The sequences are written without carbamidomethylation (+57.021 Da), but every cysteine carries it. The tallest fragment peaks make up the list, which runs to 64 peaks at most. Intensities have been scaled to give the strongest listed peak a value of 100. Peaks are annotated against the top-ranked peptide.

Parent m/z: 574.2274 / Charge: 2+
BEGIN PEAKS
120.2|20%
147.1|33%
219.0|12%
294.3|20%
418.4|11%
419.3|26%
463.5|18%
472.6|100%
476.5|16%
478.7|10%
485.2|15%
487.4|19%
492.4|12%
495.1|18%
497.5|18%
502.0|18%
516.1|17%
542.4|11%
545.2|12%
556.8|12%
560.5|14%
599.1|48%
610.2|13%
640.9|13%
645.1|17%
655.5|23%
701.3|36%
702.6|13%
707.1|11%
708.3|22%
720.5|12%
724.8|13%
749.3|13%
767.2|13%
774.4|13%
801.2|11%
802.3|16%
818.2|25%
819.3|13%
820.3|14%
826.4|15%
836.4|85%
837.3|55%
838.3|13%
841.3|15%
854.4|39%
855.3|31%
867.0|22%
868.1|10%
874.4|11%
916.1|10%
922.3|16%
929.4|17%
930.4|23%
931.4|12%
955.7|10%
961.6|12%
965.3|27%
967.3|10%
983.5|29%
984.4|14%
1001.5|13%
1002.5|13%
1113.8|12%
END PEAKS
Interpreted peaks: 147.1 = y2, 495.1 = y6, 826.4 = y10, 767.2 = b9, 854.4 = b10, 1001.5 = b11, 749.3 = b9-18, 836.4 = b10-18, 983.5 = b11-18, 294.3 = y3 or a3, 837.3 = b10-18 13C, 984.4 = b11-18 13C
Putative peptide: FSSCGGGGGSFGA
Certainty: uncertain, 60%
Could also be: something unlisted - uncertain, 40%
Observed mass: 1146.440 Da

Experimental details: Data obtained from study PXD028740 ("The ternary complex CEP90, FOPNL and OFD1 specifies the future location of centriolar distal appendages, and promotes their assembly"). Sample organism: Homo sapiens. Conditions of this sample: strain: HEK293 Flp-In T-REx; material: centrosome-nucleus complexes; extract: streptavidin pull-down (BioID). The enzyme used for digestion was trypsin. The fragmentation method was CID, and the measurements were made on Orbitrap Fusion. Expect fragment mass errors of up to 0.5 m/z.